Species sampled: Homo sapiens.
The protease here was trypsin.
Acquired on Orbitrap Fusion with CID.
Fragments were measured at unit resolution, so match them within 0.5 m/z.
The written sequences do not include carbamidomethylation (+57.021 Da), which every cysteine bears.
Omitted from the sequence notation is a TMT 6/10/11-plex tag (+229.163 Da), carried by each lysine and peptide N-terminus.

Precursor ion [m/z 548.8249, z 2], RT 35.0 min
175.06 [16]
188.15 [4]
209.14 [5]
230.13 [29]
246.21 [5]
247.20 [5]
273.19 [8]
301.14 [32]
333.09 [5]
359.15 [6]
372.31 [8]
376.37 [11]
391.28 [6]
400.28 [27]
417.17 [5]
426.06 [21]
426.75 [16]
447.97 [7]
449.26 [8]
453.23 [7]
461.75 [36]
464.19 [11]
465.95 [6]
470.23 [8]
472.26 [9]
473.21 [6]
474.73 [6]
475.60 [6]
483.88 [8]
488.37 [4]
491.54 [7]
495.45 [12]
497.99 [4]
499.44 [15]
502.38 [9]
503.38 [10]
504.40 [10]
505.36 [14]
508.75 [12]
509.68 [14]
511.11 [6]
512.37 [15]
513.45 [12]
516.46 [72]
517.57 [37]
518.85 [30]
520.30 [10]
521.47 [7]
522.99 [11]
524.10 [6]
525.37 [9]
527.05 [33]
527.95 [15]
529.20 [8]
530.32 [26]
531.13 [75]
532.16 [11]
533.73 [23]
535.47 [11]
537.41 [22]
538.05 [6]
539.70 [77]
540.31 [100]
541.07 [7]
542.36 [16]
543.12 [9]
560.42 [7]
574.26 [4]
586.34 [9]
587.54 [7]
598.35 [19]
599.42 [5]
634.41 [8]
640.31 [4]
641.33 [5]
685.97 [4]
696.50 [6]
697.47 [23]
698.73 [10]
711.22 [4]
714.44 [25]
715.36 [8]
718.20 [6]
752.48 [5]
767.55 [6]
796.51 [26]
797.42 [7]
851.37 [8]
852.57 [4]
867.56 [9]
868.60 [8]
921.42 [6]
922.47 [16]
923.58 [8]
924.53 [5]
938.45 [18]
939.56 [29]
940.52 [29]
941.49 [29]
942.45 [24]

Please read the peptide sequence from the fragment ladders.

For the precursor at m/z 548.8249 in charge state 2+, the neutral mass is 1095.635 Da.

The y ions, taken from the C-terminus, build up from water plus a proton (19.018):
y1 175.06: +156.04 = R
y2 246.21: +71.15 = A
y? 598.35: +352.14 = an unassigned stretch
y? 796.51: +198.16 = a gap (could be P + T, or V + V, in either order)
Taking the last y ion from MH+ leaves 300.13 = A with the terminal +229.16

b series, reading in from the N-terminus, initial value a proton (1.007):
b1 301.14: +300.13 = A with the terminal +229.16
b2 400.28: +99.14 = V
b3 499.44: +99.16 = V
b4 586.34: +86.90 = S
b5 714.44: +128.10 = Q
b7 922.47: +208.03 = a gap (could be A + H, in either order)
From the last b ion to the whole peptide (MH+, less water): 156.16 = R

b 714.44 plus y 246.21 differs from the neutral mass plus two protons by 137.00 = H

Sequence matched: AVVSQHAR (theoretical mass 1095.635 Da).

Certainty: 0.98
Explained peaks: 175.06 is y1, 246.21 is y2, 273.19 is a1, 301.14 is b1, 372.31 is a2, 400.28 is b2, 461.75 is b7^2+, 499.44 is b3, 540.31 is precursor-H2O^2+, 586.34 is b4, 598.35 is y5, 599.42 is y5 M+1, 696.50 is b5-H2O, 697.47 is y6 or b5-NH3, 714.44 is b5, 715.36 is b5 M+1, 796.51 is y7, 797.42 is y7 M+1, 922.47 is b7, 923.58 is b7 M+1